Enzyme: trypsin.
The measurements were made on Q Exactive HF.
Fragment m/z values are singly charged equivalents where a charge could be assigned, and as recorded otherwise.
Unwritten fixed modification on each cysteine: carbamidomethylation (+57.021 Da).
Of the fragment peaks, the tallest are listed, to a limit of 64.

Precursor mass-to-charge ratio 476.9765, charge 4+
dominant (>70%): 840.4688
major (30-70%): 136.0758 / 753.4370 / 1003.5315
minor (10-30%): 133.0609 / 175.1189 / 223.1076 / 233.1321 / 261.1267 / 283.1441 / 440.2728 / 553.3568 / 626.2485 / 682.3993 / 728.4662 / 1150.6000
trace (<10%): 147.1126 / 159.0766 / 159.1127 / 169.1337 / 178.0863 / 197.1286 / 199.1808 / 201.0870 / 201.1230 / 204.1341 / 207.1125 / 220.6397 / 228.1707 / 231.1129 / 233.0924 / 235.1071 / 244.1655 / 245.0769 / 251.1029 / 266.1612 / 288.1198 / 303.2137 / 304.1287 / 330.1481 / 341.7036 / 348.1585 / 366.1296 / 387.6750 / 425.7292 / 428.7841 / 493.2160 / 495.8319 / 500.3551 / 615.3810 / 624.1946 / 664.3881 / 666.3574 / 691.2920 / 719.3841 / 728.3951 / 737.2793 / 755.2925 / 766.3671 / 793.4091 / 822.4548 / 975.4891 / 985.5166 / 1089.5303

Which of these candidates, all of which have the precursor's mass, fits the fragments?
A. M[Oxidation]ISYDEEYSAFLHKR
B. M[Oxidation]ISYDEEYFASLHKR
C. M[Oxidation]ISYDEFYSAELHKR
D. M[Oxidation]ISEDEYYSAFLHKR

It's C: M[Oxidation]ISYDEFYSAELHKR.

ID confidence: almost certain
Fragment assignments:
mz,ion
136.0758,imm. Y
159.0766,int SA
175.1189,y_1
197.1286,b_2-CH4SO
201.0870,int AE
201.1230,int IS
220.6397,y_3^2+
223.1076,int SY-CO
233.0924,int SY-H2O
233.1321,a_2
245.0769,int DE
251.1029,int SY
261.1267,b_2
266.1612,int HK
288.1198,int SAE
303.2137,y_2
330.1481,b_3-H2O
341.7036,y_5^2+
348.1585,b_3
366.1296,int SYD
440.2728,y_3
493.2160,b_4-H2O
553.3568,y_4
626.2485,b_5
664.3881,y_5-H2O
682.3993,y_5
691.2920,b_6-CH4SO
737.2793,b_6-H2O
753.4370,y_6
755.2925,b_6
822.4548,y_7-H2O
840.4688,y_7
985.5166,y_8-H2O
1003.5315,y_8
1150.6000,y_9